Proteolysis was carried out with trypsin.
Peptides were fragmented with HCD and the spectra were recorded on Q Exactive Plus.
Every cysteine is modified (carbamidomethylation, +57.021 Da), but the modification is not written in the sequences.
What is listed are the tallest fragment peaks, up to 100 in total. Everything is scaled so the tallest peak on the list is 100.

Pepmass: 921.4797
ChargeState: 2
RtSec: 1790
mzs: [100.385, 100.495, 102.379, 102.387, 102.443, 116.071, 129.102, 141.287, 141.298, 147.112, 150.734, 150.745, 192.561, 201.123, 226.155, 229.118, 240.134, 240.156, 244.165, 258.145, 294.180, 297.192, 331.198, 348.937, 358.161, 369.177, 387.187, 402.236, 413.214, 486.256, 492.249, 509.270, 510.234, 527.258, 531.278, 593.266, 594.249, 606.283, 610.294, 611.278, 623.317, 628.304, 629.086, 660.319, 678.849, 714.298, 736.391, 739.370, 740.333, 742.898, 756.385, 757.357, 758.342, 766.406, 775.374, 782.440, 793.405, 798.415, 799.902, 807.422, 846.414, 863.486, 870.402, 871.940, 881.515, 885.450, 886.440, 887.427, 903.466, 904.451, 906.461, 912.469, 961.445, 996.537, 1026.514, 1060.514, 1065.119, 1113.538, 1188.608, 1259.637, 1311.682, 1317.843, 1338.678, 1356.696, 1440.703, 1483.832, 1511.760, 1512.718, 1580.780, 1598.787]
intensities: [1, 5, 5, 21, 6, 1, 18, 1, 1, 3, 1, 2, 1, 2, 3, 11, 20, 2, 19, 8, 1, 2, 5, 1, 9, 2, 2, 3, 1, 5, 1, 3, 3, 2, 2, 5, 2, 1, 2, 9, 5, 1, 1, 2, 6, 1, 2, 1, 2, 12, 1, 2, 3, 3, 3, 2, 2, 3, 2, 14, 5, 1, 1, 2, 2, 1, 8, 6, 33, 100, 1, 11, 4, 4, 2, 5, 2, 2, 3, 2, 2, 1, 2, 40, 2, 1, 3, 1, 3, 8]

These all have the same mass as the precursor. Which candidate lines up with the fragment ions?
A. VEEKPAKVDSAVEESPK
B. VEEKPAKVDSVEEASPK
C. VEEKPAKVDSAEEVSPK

Chosen: B (VEEKPAKVDSVEEASPK). The b and y ions that match come to 23 for A, 28 for B and 23 for C.

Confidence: near certain
Marked peaks:
147.11: y1+
244.17: y2+
331.20: y3+
402.24: y4+
531.28: y5+
660.32: y6+
846.41: y8+
961.45: y9+
1060.51: y10+
1188.61: y11+
1259.64: y12+
1356.70: y13+
678.85: y13++
742.90: y14++
807.42: y15++
871.94: y16++
229.12: b2+
358.16: b3+
486.26: b4+
782.44: b7+
881.52: b8+
996.54: b9+
1311.68: b12+
1440.70: b13+
1511.76: b14+
756.39: b14++
1598.79: b15+
799.90: b15++
129.10: y1-H2O+
226.16: y2-H2O+
1338.68: y13-H2O+
798.42: y15-H2O++
863.49: b8-H2O+
1580.78: b15-H2O+
201.12: a2+
912.47: parent-H2O++
297.19: int(KPA)
369.18: int(EEK-H2O)
387.19: int(EEK)